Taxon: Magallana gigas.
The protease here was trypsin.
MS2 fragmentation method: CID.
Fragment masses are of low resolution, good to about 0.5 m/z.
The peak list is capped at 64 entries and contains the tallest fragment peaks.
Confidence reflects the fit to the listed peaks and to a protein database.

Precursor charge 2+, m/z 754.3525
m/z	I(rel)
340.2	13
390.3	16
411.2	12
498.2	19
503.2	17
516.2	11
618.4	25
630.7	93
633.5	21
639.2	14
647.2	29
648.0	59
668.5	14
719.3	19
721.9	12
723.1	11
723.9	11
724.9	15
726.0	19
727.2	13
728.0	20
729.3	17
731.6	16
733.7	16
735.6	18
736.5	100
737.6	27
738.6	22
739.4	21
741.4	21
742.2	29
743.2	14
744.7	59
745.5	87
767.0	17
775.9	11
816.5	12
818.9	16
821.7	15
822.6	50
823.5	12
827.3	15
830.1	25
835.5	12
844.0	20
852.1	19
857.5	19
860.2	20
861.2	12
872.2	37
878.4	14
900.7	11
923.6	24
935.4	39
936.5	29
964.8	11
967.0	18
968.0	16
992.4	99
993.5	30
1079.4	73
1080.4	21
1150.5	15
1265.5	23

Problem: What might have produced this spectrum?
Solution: EIDASGGEMDISGVK (99%)

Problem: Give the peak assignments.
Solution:
b3-H2O: 340.2
y4: 390.3
b4-H2O: 411.2
b5-H2O: 498.2
y5: 503.2
b5: 516.2
y6: 618.4
y13++: 633.5
b8-H2O: 741.4
prec-H2O++: 745.5
y8: 878.4
y9: 935.4
y9 iso1: 936.5
y10: 992.4
y10 iso1: 993.5
y11: 1079.4
y11 iso1: 1080.4
y12: 1150.5
y13: 1265.5

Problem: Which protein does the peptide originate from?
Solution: Netrin receptor UNC5 (A0A8W8HPQ5), residues 200 to 214; number of other genes with the same peptide: 1.